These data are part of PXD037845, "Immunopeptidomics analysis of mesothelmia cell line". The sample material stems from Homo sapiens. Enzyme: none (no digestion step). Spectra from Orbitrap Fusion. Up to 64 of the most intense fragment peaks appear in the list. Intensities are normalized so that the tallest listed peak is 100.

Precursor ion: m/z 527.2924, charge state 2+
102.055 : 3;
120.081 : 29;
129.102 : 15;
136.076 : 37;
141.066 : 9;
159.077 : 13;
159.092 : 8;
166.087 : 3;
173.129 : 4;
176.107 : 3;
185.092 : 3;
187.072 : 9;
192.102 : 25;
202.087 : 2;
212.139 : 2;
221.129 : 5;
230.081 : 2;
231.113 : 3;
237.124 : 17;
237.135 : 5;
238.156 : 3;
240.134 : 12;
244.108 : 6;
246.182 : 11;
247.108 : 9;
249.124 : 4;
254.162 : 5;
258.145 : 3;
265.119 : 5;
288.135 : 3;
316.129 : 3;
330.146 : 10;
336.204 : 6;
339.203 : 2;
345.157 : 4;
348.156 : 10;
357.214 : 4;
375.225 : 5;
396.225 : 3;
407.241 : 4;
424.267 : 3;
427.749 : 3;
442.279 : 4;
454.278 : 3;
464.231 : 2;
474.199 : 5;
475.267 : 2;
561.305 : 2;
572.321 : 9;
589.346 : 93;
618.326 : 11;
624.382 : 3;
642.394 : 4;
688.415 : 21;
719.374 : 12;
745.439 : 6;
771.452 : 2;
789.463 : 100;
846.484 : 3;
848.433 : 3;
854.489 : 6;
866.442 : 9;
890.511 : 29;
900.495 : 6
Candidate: YTTVPRVAF (very strong)
Modifications: none
Formula: C50H76N12O13
Mass error: +4.5 ppm
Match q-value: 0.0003
Source protein: C1q-related factor (C1QL1, O75973)
Position in protein: 124-132
Protein's organism: Homo sapiens
Precursor neutral mass: 1052.570 Da
Order not shown by the fragments: P5-V7
Peak identities:
m/z 120.081: imm F
m/z 136.076: imm Y
m/z 166.087: y1
m/z 237.124: y2
m/z 247.108: b2-H2O
m/z 254.162: int. PR
m/z 265.119: b2
m/z 348.156: b3-H2O
m/z 424.267: int. PRVA
m/z 454.278: int. TVPR
m/z 475.267: y4-NH3
m/z 572.321: y5-NH3
m/z 589.346: y5
m/z 688.415: y6
m/z 771.452: y7-H2O
m/z 789.463: y7
m/z 890.511: y8
Probably co-isolated: GEFTGWEKV/2 at m/z 526.76, with b2 187.072, y2 246.182, y3 375.225, y4 561.305, y5 618.326, y6 719.374, y7 866.442